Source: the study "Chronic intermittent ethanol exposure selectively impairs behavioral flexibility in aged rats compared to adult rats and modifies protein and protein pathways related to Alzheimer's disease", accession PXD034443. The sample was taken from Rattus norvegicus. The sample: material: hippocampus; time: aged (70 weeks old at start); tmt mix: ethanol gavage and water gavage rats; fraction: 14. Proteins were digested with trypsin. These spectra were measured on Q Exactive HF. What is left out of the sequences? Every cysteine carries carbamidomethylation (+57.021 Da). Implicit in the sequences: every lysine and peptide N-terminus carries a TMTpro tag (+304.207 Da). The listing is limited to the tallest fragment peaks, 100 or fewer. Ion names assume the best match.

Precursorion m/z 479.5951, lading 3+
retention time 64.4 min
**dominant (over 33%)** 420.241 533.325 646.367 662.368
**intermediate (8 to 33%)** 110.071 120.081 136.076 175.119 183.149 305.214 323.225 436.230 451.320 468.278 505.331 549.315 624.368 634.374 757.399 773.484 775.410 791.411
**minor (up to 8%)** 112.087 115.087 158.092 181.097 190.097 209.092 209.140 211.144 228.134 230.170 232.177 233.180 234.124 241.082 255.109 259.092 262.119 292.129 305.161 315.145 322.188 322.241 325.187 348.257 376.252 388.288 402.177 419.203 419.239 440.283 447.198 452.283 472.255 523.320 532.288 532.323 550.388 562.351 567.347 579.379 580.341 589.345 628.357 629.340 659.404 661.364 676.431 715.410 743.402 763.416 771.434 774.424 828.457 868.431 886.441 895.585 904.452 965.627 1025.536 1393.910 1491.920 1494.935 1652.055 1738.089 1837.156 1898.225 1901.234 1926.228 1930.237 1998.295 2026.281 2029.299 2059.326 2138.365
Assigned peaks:
175.119,y1
322.188,y2
436.230,y3
549.315,y4
646.367,y5
775.410,y6
904.452,y7
420.241,b1
533.325,b2
662.368,b3
791.411,b4
158.092,y1-NH3
305.161,y2-NH3
419.203,y3-NH3
532.288,y4-NH3
629.340,y5-NH3
757.399,y6-H2O
886.441,y7-H2O
505.331,a2
634.374,a3
763.416,a4
183.149,int(PI-CO)
211.144,int(PI)
228.134,int(IN)
234.124,int(NF-CO)
241.082,int(EE-H2O)
259.092,int(EE)
262.119,int(NF)
325.187,int(PIN)
472.255,int(PINF)
112.087,imm. R-NH3
120.081,imm. F
305.214,cleaved tag
Top hit: DLEEPINFR
Match probability: 99%
Other candidates: nothing close
Mods: only the fixed ones | Molecular formula: C58[13C]7H102N14[15N]2O20 | Monoisotopic mass: 1435.7632 Da | Precursor mass error: +0.2 ppm | Matched intensity: 69% | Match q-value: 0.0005 | Neutral mass: 1435.763 Da | Residues whose order the peaks leave open: none